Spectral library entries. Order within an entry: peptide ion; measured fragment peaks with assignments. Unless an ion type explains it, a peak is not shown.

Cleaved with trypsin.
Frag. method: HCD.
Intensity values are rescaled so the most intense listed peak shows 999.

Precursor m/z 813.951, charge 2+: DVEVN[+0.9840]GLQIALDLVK
147.112	61	y1
187.107	676	a2
201.122	122	int VE-CO
215.101	734	b2
229.119	76	int VE
246.181	44	y2
286.138	47	int N[+0.9840]GL
316.150	40	a3
344.145	805	b3
359.263	76	y3
401.164	48	int EVN[+0.9840]G
414.201	87	int N[+0.9840]GLQ
443.214	58	b4
474.291	152	y4
587.378	122	y5
615.272	36	b6
642.372	114	y12 2+
658.413	326	y6
771.497	240	y7
882.525	99	y8-NH3
899.555	248	y8
1012.642	127	y9
1069.671	139	y10
1166.666	42	y11-H2O
1184.693	999	y11
1283.765	224	y12
1412.792	55	y13
Estimated confidence: 99%

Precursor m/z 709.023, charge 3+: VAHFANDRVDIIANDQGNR
110.071	185	immonium H
175.119	132	y1
308.171	372	b3
455.243	112	b4
474.242	281	y4
652.321	793	y17 3+
676.004	147	y18 3+
774.351	243	y7
835.915	518	y15 2+
887.436	90	y8
909.446	805	y16 2+
909.948	999	b17-H2O 2+
977.977	216	y17 2+
1013.492	110	y18 2+
Estimated confidence: 99%

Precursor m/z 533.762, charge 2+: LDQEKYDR
86.096	374	immonium L/I
175.117	330	y1
201.123	155	a2
229.121	126	b2
290.145	117	y2
410.701	398	y6-H2O 2+
411.196	786	y6-NH3 2+
419.705	270	y6 2+
453.206	384	y3
477.222	999	y7 2+
525.258	142	p-NH3 2+
581.297	413	y4
710.347	403	y5
838.409	281	y6
953.425	178	y7
Estimated confidence: 99%